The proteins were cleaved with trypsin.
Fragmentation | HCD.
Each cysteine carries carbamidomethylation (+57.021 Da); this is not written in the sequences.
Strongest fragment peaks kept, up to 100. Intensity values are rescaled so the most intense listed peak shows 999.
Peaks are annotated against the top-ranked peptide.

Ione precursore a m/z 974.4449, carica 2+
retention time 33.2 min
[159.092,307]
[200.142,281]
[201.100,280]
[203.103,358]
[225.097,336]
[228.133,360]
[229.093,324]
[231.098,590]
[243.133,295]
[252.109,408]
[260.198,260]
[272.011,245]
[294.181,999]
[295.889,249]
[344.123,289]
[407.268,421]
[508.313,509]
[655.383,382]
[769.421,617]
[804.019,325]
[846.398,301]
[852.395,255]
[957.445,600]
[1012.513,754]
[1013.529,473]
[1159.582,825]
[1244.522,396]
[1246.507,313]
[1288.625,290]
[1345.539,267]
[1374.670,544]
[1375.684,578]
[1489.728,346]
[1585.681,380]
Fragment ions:
NN-CO internal: 201.100
a2: 203.103
NN internal: 229.093
b2: 231.098
y2: 294.181
NND internal: 344.123
y3: 407.268
y4: 508.313
y5: 655.383
y6: 769.421
y8: 1012.513
y9: 1159.582
y11: 1374.670
y11 isotope: 1375.684
Peptide: TENNDSQFNENFTIFK
How sure: almost certain
Modified residues: none
Theoretical neutral mass: 1946.8646 Da
Matched intensity: 53%
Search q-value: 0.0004